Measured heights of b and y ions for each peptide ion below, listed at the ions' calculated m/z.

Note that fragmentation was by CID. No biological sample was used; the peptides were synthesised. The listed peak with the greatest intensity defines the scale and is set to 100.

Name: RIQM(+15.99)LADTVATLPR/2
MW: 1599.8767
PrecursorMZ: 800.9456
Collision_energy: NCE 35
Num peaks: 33
270.192 1 b(2)
272.172 4 y(2)
379.232 1 y(7)++
385.256 3 y(3)
398.251 1 b(3)
436.745 1 y(8)++
473.245 1 b(8)++
486.303 4 y(4)
522.779 2 b(9)++
545.286 3 b(4)
557.341 3 y(5)
558.298 2 b(10)++
602.324 2 y(11)++
656.409 4 y(6)
658.370 6 b(5)
665.363 3 b(12)++
666.353 7 y(12)++
713.890 7 b(13)++
729.408 7 b(6)
757.457 100 y(7)
844.435 54 b(7)
872.484 3 y(8)
943.521 2 y(9)
945.482 4 b(8)
1044.551 4 b(9)
1056.605 4 y(10)
1115.588 5 b(10)
1203.640 4 y(11)
1216.635 2 b(11)
1329.719 8 b(12)
1331.699 2 y(12)
1426.772 2 b(13)
1444.783 3 y(13)

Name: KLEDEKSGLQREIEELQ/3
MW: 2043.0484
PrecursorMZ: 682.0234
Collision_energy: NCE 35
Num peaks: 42
242.186 1 b(2)
260.160 2 y(2)
308.153 1 b(5)++
371.229 1 b(3)
372.200 1 b(6)++
389.203 1 y(3)
415.716 1 b(7)++
444.227 1 b(8)++
486.256 4 b(4)
518.246 1 y(4)
522.770 1 y(8)++
564.798 1 b(10)++
579.312 1 y(9)++
615.298 1 b(5)
631.330 1 y(5)
642.849 2 b(11)++
651.338 1 y(11)++
707.370 3 b(12)++
715.386 1 y(12)++
743.393 1 b(6)
760.372 1 y(6)
763.912 9 b(13)++
779.907 6 y(13)++
828.434 13 b(14)++
830.425 1 b(7)
837.421 2 y(14)++
887.447 1 b(8)
892.955 36 b(15)++
901.942 6 y(15)++
916.473 1 y(7)
949.497 100 b(16)++
958.484 13 y(16)++
1000.531 1 b(9)
1044.532 1 y(8)
1128.589 1 b(10)
1157.616 1 y(9)
1214.638 1 y(10)
1284.691 1 b(11)
1301.670 1 y(11)
1413.733 1 b(12)
1429.765 1 y(12)
1526.817 1 b(13)

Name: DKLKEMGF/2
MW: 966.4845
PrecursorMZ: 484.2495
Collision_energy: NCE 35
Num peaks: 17
166.086 26 y(1)
223.108 16 y(2)
243.158 4 b(4)++
244.129 17 b(2)
307.679 1 b(5)++
354.148 9 y(3)
357.213 20 b(3)
362.689 18 y(6)++
373.199 5 b(6)++
401.710 14 b(7)++
426.736 86 y(7)++
611.286 51 y(5)
614.351 8 b(5)
724.370 100 y(6)
745.391 16 b(6)
802.413 21 b(7)
852.465 4 y(7)

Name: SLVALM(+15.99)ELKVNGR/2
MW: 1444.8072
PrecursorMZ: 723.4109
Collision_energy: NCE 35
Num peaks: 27
232.140 3 y(2)
300.192 33 b(3)
346.183 39 y(3)
371.229 16 b(4)
408.240 7 y(7)++
445.252 86 y(4)
484.313 11 b(5)
501.289 39 b(9)++
538.300 32 y(9)++
573.347 100 y(5)
573.819 100 y(10)++
607.844 17 b(11)++
623.353 72 y(11)++
631.348 29 b(6)
636.355 27 b(12)++
686.431 58 y(6)
760.391 12 b(7)
815.473 44 y(7)
873.475 28 b(8)
962.509 58 y(8)
1001.570 16 b(9)
1075.593 17 y(9)
1100.638 25 b(10)
1146.630 43 y(10)
1214.681 13 b(11)
1245.698 6 y(11)
1271.703 43 b(12)

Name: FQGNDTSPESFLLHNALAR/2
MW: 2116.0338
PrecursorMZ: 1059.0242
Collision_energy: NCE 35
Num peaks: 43
333.156 1 b(3)
359.240 3 y(3)
430.277 7 y(4)
447.199 2 b(4)
544.320 21 y(5)
562.226 7 b(5)
571.327 1 y(10)++
663.273 3 b(6)
681.379 51 y(6)
684.375 9 y(12)++
727.891 4 y(13)++
750.305 3 b(7)
778.415 14 y(14)++
787.368 1 b(14)++
794.463 40 y(7)
835.928 5 y(15)++
844.389 1 b(15)++
847.358 1 b(8)
892.950 3 y(16)++
907.547 27 y(8)
921.461 45 y(17)++
936.450 1 b(17)++
976.401 9 b(9)
985.490 2 y(18)++
1054.616 1 y(9)
1063.433 1 b(10)
1141.648 28 y(10)
1210.501 4 b(11)
1270.690 5 y(11)
1323.585 5 b(12)
1367.743 100 y(12)
1436.669 7 b(13)
1454.775 27 y(13)
1555.823 27 y(14)
1573.728 14 b(14)
1670.850 6 y(15)
1687.771 4 b(15)
1758.808 5 b(16)
1784.893 1 y(16)
1841.914 5 y(17)
1871.892 3 b(17)
1942.929 7 b(18)
1969.973 1 y(18)

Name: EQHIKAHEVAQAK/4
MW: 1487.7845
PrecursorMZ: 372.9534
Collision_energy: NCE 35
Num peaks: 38
147.113 8 y(1)
173.608 1 y(3)++
198.087 1 b(3)++
209.126 6 y(4)++
212.787 1 b(5)+++
218.150 25 y(2)
236.466 1 b(6)+++
258.661 8 y(5)++
261.477 2 y(7)+++
282.152 5 b(7)+++
285.156 3 y(8)+++
318.677 3 b(5)++
323.182 4 y(6)++
325.167 4 b(8)+++
327.854 16 y(9)+++
346.208 27 y(3)
354.195 27 b(6)++
358.189 17 b(9)+++
365.549 48 y(10)+++
381.868 8 b(10)+++
395.167 1 b(3)
411.235 67 y(11)+++
417.246 100 y(4)
422.725 4 b(7)++
424.555 7 b(11)+++
427.230 8 y(8)++
448.234 22 b(12)+++
487.246 3 b(8)++
491.277 10 y(9)++
508.251 1 b(4)
516.314 18 y(5)
547.819 1 y(10)++
572.299 18 b(10)++
636.328 2 b(11)++
636.346 2 b(5)
645.357 2 y(6)
782.416 1 y(7)
1072.553 1 b(9)

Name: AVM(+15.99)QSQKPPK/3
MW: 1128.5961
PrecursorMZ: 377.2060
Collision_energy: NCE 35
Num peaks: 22
147.113 1 y(1)
171.113 6 b(2)
235.160 1 y(4)++
244.166 1 y(2)
299.190 3 y(5)++
318.148 1 b(3)
341.218 3 y(3)
342.706 2 y(6)++
406.735 3 y(7)++
443.726 1 b(8)++
446.207 1 b(4)
469.313 1 y(4)
480.253 100 y(8)++
492.253 1 b(9)++
529.787 5 y(9)++
533.239 1 b(5)
597.372 1 y(5)
661.297 1 b(6)
684.404 1 y(6)
789.392 1 b(7)
812.462 1 y(7)
886.445 1 b(8)